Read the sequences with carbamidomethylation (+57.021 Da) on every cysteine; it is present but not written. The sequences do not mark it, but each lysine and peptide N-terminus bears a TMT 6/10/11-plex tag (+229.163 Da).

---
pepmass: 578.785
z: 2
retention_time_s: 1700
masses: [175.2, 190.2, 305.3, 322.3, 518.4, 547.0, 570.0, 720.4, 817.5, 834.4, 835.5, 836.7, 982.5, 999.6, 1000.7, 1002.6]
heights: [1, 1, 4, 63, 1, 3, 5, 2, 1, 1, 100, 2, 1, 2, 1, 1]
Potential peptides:
- TTCQDFR: 0.65
- SSNMADFR: 0.05
Measured neutral mass: 1155.555 Da
Peak annotations, taking the likeliest candidate: 835.5 [b5], 322.3 [y2], 570.0 [parent-H2O 2+], 305.3 [y2-NH3], 720.4 [b4], 836.7 [b5 M+1], 982.5 [b6], 175.2 [y1], 817.5 [b5-H2O]

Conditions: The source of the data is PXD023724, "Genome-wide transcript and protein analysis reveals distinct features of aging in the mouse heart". The sample analysed here came from Mus musculus. Sample conditions: strain: Diversity Outbred; material: heart; mixed in run: 10 mice of ages 6, 12 and 18 months, both sexes. The peptides come from proteins digested with trypsin. Instrument = Orbitrap Fusion; fragmentation = CID. Fragment m/z values are accurate only to about 0.5.